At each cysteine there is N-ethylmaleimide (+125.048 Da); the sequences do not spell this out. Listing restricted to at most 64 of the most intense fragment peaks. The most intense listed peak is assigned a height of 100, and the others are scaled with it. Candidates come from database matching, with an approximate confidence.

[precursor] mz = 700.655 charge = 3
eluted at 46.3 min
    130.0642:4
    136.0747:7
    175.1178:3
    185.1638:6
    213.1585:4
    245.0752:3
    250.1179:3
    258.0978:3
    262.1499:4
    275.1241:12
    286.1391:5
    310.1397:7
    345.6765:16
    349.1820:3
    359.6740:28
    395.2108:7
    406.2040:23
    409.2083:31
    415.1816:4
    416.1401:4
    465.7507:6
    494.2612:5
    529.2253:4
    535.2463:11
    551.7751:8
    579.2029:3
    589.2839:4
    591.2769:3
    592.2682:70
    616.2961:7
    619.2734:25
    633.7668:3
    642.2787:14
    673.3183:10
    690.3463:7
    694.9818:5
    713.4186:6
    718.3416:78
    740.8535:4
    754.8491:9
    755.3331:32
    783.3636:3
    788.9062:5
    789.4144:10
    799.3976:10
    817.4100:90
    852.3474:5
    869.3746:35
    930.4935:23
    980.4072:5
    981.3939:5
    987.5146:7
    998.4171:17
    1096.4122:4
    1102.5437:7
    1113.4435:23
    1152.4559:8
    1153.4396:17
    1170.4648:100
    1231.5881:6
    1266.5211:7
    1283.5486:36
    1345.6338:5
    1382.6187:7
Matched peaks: {"136.0747": "immonium Y", "175.1178": "y1", "185.1638": "int(VI-CO)", "213.1585": "int(VI)", "245.0752": "int(DE)", "262.1499": "y2", "275.1241": "b2", "286.1391": "int(IGD)", "310.1397": "b5++", "349.1820": "y3", "359.6740": "b6++", "406.2040": "y4", "409.2083": "b7++", "415.1816": "b4-H2O", "416.1401": "int(GDEN)", "465.7507": "b8++", "494.2612": "b9++", "535.2463": "y5", "551.7751": "b10++", "591.2769": "a5", "592.2682": "y6", "616.2961": "b11++", "619.2734": "b5", "633.7668": "y12-NH3++", "642.2787": "y12++", "673.3183": "b12++", "690.3463": "a6", "694.9818": "parent-NH3+++", "718.3416": "b6", "754.8491": "b13++", "755.3331": "y7", "783.3636": "b14++", "789.4144": "a7", "799.3976": "b7-H2O", "817.4100": "b7", "852.3474": "y8-NH3", "869.3746": "y8", "930.4935": "b8", "980.4072": "y9-H2O", "981.3939": "y9-NH3", "987.5146": "b9", "998.4171": "y9", "1096.4122": "y10-NH3", "1102.5437": "b10", "1113.4435": "y10", "1152.4559": "y11-H2O", "1153.4396": "y11-NH3", "1170.4648": "y11", "1231.5881": "b11", "1266.5211": "y12-NH3", "1283.5486": "y12", "1345.6338": "b12", "1382.6187": "y13"}
Putative peptide: HHTGWVVIGDENYGEGSSR
Conf.: 99%
Calculated mass: 2098.9457 Da
Intensity explained: 94%
Cleavages seen: 15 of 18
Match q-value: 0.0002

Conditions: The study's record names Yarrowia lipolytica and Rhodotorula toruloides. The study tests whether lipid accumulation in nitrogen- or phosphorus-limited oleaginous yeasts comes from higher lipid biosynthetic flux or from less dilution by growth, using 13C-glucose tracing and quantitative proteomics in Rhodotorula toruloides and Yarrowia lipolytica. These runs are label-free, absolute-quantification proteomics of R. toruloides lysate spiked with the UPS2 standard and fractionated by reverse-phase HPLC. Recorded for this sample: strain: IFO0880; material: cells; method: label-free data-dependent acquisition, Orbitrap Fusion Lumos. Protease used: trypsin. Fragment ions were generated by HCD.